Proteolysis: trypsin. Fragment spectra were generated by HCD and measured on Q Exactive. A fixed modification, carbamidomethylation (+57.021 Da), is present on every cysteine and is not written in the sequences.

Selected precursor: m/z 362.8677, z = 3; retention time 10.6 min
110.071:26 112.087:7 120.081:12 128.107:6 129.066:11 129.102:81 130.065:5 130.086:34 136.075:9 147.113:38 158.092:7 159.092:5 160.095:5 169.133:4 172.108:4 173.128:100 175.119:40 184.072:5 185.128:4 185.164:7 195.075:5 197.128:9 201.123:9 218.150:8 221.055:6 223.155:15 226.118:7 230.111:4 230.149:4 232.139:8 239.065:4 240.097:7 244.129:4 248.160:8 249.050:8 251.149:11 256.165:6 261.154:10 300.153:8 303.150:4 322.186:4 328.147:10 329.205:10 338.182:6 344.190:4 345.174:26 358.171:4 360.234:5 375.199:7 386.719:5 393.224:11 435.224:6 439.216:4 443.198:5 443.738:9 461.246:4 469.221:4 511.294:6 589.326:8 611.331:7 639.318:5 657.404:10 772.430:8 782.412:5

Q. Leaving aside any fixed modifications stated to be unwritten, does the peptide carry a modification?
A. No.

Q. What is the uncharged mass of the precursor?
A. Neutral mass: 1085.581 Da; formula: (m/z − 1.00728) × 3.

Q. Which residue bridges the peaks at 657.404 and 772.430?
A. It works out to 115.026, which fits aspartate (D) (residue mass 115.027).

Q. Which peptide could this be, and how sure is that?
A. SLNDGRPVTK
Certainty: 0.98
Alternative assignments: n/a

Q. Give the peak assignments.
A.
173.128	a2
129.102	y1-H2O
147.113	y1
130.086	y1-NH3
657.404	y6
329.205	y6++
201.123	b2
443.738	y8++
772.430	y7
248.160	y2
112.087	R-NH3 immonium
435.224	y8-NH3++
443.198	int. NDGR
386.719	y7++
230.149	y2-H2O